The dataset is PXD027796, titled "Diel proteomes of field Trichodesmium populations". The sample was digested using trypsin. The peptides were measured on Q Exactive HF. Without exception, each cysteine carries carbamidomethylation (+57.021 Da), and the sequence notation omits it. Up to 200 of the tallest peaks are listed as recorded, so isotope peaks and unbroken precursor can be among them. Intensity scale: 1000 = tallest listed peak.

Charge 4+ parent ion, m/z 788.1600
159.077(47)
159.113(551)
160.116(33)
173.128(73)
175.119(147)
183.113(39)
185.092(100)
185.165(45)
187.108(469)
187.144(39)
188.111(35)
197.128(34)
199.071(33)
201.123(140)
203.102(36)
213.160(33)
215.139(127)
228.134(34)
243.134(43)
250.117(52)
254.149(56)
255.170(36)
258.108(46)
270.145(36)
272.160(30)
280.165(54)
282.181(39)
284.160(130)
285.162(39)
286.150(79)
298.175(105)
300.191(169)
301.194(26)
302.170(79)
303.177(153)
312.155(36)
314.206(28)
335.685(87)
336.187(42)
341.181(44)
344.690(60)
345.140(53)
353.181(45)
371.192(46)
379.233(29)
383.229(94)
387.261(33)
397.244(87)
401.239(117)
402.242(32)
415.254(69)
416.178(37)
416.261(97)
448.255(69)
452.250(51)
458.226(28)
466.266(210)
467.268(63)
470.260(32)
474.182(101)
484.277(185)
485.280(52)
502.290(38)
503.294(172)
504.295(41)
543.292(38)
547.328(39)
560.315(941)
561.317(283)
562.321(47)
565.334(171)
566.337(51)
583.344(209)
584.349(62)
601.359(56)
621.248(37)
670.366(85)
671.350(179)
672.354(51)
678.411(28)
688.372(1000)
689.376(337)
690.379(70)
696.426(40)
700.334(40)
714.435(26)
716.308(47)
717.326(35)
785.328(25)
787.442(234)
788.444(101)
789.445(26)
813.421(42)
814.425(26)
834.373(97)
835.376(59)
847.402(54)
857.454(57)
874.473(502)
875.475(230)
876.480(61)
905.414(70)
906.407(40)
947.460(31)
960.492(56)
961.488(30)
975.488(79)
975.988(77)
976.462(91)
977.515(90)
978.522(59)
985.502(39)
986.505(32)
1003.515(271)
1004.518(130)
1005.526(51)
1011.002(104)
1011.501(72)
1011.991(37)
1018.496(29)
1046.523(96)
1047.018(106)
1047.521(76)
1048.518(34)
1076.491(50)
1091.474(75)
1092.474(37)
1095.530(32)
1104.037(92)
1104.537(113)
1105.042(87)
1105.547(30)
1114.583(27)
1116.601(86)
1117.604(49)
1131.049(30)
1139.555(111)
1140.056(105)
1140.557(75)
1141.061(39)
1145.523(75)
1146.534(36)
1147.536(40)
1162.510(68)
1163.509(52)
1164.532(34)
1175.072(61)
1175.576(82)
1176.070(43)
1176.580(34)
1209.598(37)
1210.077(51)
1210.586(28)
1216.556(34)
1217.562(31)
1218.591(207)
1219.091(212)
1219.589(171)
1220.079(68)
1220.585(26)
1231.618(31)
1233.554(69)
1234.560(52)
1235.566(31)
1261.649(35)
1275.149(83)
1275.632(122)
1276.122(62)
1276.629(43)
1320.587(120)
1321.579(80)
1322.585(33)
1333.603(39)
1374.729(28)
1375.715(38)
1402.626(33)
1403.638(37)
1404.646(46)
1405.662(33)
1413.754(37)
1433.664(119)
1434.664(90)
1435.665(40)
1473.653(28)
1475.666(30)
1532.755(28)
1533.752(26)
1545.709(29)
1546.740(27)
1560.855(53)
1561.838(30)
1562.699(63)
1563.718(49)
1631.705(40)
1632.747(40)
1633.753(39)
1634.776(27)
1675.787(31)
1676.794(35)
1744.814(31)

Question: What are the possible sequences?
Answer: SVITTVVTAADAAGRFPSSSDLESVQGSIQR
Estimated confidence: near certain, 99%
Could also be: none

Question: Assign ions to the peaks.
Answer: a2+ = 159.113 | a2+ 13C = 160.116 | int TV-CO = 173.128 | y1+ = 175.119 | int TV-H2O = 183.113 | int PS = 185.092 | int VI-CO = 185.165 | b2+ = 187.108 | int IT-CO = 187.144 | b2+ 13C = 188.111 | int IT-H2O = 197.128 | int TV = 201.123 | int TT = 203.102 | int VI = 213.160 | int IT = 215.139 | int VQ = 228.134 | int LE = 243.134 | int VTA-H2O = 254.149 | int AAD = 258.108 | int VTA = 272.160 | b3-H2O+ = 282.181 | int TTV-H2O = 284.160 | int TTV-H2O 13C = 285.162 | y2-NH3+ = 286.150 | b3+ = 300.191 | b3+ 13C = 301.194 | int TTV = 302.170 | y2+ = 303.177 | int VIT = 314.206 | y6-H2O++ = 335.685 | y6-H2O++ 13C = 336.187 | y6++ = 344.690 | b4-H2O+ = 383.229 | b4+ = 401.239 | b4+ 13C = 402.242 | int VITT = 415.254 | y3+ = 416.261 | int PSSSD = 474.182 | b5-H2O+ = 484.277 | y4-H2O+ = 485.280 | b5+ = 502.290 | y4+ = 503.294 | y4+ 13C = 504.295 | y5-NH3+ = 543.292 | y5+ = 560.315 | y5+ 13C = 561.317 | y5+ 13C2 = 562.321 | b6-H2O+ = 583.344 | b6-H2O+ 13C = 584.349 | b6+ = 601.359 | y6-H2O+ = 670.366 | y6-NH3+ = 671.350 | y6-NH3+ 13C = 672.354 | y6+ = 688.372 | y6+ 13C = 689.376 | y6+ 13C2 = 690.379 | y8-NH3+ = 857.454 | y8+ = 874.473 | y8+ 13C = 875.475 | y8+ 13C2 = 876.480 | y18++ = 975.488 | y18++ 13C = 975.988 | y9-H2O+ = 985.502 | y9-H2O+ 13C = 986.505 | y9+ = 1003.515 | y9+ 13C = 1004.518 | y9+ 13C2 = 1005.526 | y19++ = 1011.002 | y19++ 13C = 1011.501 | y20++ = 1046.523 | y20++ 13C = 1047.018 | y20++ 13C2 = 1047.521 | y21-NH3++ = 1095.530 | y21++ = 1104.037 | y21++ 13C = 1104.537 | y21++ 13C2 = 1105.042 | y21++ 13C3 = 1105.547 | y10+ = 1116.601 | y10+ 13C = 1117.604 | y22-NH3++ = 1131.049 | y22++ = 1139.555 | y22++ 13C = 1140.056 | y22++ 13C2 = 1140.557 | y22++ 13C3 = 1141.061 | y23++ = 1175.072 | y23++ 13C = 1175.576 | y23++ 13C2 = 1176.070 | y23++ 13C3 = 1176.580 | y11+ = 1231.618